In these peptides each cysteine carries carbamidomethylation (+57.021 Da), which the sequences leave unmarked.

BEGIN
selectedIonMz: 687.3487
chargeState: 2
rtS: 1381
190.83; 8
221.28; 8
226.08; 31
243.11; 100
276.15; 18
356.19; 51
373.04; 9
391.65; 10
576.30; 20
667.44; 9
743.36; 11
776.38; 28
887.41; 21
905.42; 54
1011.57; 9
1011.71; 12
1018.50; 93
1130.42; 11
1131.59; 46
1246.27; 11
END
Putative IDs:
#1 NQIIEAEGKDEK, probability 99%
Theoretical neutral mass: 1372.6834 Da; Bonds covered: 6 of 11; Species: Chaetomium thermophilum; Measured neutral mass: 1372.683 Da; Order not fixed by the main ion series: N1-Q2, A6-E7, G8-D10, E11-K12
Identified fragments: 276.15 y2 | 576.30 y5 | 776.38 y7 | 905.42 y8 | 1018.50 y9 | 1131.59 y10 | 243.11 b2 | 356.19 b3 | 887.41 y8-H2O | 226.08 b2-NH3

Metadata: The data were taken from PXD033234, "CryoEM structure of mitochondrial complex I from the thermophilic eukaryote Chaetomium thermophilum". Species: Thermochaetoides thermophila. Conditions of this sample: material: purified mitochondrial complex I. The proteins were cleaved with trypsin. Which instrument and fragmentation? Orbitrap Fusion Lumos and HCD.